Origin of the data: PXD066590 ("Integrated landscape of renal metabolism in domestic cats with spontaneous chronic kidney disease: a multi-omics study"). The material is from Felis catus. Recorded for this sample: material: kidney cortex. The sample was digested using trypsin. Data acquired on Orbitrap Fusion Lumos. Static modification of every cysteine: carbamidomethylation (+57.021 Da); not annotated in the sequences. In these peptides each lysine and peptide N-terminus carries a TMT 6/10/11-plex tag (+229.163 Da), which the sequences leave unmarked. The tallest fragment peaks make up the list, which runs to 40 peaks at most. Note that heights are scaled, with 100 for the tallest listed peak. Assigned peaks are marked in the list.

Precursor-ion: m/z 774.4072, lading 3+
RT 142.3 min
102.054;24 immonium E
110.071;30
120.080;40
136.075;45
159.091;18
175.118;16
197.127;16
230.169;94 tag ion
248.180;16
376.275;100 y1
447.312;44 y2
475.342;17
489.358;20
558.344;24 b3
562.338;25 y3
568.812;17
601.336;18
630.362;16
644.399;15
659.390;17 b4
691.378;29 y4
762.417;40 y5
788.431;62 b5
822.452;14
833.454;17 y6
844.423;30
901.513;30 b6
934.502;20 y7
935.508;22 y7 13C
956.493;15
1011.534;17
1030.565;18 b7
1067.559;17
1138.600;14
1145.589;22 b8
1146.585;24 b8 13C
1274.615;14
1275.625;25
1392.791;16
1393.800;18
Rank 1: TQVTELEDELTAAEDAK
Assignment confidence: 0.99
Mods: only the fixed ones
Elemental formula: C93[13C]8H167N21[15N]2O38
Monoisotopic mass: 2320.2051 Da
Bonds covered: 13 of 16
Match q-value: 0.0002
Protein's organism: Felis catus
Order not shown by the fragments: T1-V3, E9-L10